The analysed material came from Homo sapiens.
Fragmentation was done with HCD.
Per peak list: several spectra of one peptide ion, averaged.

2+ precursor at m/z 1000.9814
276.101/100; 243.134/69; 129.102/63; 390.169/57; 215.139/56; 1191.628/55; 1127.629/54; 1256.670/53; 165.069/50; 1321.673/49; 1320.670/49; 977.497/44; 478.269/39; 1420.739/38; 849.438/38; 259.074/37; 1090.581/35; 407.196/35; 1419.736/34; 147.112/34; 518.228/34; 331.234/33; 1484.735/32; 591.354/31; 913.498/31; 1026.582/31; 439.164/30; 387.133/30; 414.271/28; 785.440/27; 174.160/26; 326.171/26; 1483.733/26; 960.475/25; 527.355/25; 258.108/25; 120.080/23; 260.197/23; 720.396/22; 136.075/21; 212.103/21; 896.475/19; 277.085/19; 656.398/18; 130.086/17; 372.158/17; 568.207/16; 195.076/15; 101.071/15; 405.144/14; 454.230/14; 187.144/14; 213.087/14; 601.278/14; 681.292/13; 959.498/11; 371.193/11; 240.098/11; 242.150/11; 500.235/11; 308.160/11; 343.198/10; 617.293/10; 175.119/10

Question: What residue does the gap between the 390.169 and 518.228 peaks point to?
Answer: The gap comes to 128.059. The residue that fits is glutamine (Q), residue mass 128.059.

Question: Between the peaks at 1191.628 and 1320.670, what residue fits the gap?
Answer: Measured gap 129.042 versus residue mass 129.043: a match to glutamate (E).

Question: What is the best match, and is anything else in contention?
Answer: LEM(ox)QYETLQEELM(ox)ALK
Reliability: very strong, 99%

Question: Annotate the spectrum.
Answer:
immonium Q: 101.071
y1-H2O: 129.102
y1-NH3: 130.086
immonium Y: 136.075
y1: 147.112
a2: 215.139
QE-H2O internal: 240.098
LQ internal: 242.150
b2: 243.134
QE internal: 258.108
EM(ox)-H2O internal: 259.074
y2: 260.197
M(ox)Q internal: 276.101
EM(ox) internal: 277.085
b3-CH4SO: 326.171
y3: 331.234
TLQ internal: 343.198
LQE internal: 371.193
b3-H2O: 372.158
EM(ox)Q-H2O internal: 387.133
b3: 390.169
EM(ox)Q internal: 405.144
y4-CH4SO: 414.271
M(ox)QY internal: 439.164
b4-CH4SO: 454.230
y4: 478.269
LQEE internal: 500.235
b4: 518.228
y5-CH4SO: 527.355
EM(ox)QY internal: 568.207
y5: 591.354
b5-CH4SO: 617.293
y6-CH4SO: 656.398
b5: 681.292
y6: 720.396
y7-CH4SO: 785.440
y7: 849.438
y8-CH4SO: 913.498
y8-NH3: 960.475
y8: 977.497
y9-CH4SO: 1026.582
y9: 1090.581
y10-CH4SO: 1127.629
y10: 1191.628
y11-CH4SO: 1256.670
y11: 1320.670
y11 M+1: 1321.673
y12-CH4SO: 1419.736
y12-CH4SO M+1: 1420.739
y12: 1483.733
y12 M+1: 1484.735